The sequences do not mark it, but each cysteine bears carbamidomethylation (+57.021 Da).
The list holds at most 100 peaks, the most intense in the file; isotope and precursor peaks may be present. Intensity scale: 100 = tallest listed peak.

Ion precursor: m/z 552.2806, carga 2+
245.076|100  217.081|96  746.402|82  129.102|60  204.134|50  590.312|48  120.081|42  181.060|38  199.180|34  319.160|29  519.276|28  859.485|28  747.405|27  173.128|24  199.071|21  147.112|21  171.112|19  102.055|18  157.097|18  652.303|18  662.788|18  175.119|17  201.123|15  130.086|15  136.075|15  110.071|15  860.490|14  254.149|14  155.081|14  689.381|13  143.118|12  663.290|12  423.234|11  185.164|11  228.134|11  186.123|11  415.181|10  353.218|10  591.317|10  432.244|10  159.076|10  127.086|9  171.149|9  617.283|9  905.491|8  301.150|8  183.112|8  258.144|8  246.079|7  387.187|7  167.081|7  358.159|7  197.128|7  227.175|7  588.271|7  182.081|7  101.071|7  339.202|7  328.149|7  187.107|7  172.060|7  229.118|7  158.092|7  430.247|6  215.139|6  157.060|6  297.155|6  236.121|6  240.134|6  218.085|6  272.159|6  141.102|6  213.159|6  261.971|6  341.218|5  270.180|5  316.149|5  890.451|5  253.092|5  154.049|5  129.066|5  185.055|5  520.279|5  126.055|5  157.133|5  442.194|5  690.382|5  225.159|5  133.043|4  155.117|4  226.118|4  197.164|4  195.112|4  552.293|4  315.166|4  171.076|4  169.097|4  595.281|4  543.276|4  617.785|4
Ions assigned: 245.076 is b2; 217.081 is a2; 746.402 is y8; 129.102 is y1-H2O; 204.134 is y2; 590.312 is y6; 319.160 is y3; 519.276 is y5; 859.485 is y9; 747.405 is y8 iso1; 173.128 is internal SL-CO; 147.112 is y1; 171.112 is internal IG; 102.055 is imm E; 157.097 is internal GV; 201.123 is internal SL; 130.086 is y1-NH3; 860.490 is y9 iso1; 254.149 is internal ASL-H2O; 689.381 is y7; 143.118 is internal IG-CO; 228.134 is internal GVA; 186.123 is y2-H2O; 415.181 is b4; 591.317 is y6 iso1; 432.244 is y4; 159.076 is internal AS; 301.150 is y3-H2O; 183.112 is internal SL-H2O; 258.144 is internal VAS; 246.079 is b2 iso1; 387.187 is a4; 358.159 is b3; 187.107 is y2-NH3; 229.118 is internal LD; 430.247 is y9^2+; 240.134 is internal VAS-H2O; 218.085 is a2 iso1; 272.159 is internal ASL; 341.218 is internal IGVA; 270.180 is internal IGV; 316.149 is internal SLD; 520.279 is y5 iso1; 690.382 is y7 iso1; 315.166 is internal GVAS; 543.276 is p-H2O^2+
Proposed sequence: DEIGVASLDGK
Probability correct: 99%
Next best: none in contention
Formula: C46H78N12O19
Theoretical neutral mass: 1102.5506 Da
Mass error: -3.6 ppm
Matched intensity: 64%
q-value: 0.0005
Protein's organism: Brugia malayi
Measured neutral mass: 1102.547 Da
Order not shown by the fragments: D1-E2

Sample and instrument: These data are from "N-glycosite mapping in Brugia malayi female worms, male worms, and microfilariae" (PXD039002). The sample analysed here came from Brugia malayi. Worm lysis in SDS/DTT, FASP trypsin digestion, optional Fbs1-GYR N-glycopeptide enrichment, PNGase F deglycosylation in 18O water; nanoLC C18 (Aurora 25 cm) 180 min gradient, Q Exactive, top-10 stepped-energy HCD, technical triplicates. Experimental condition: material: microfilariae; time: microfilariae; treatment: PNGase F deglycosylation in 18O water; extract: total tryptic peptides (no enrichment). Digestion was done with trypsin. Acquired on Q Exactive with HCD.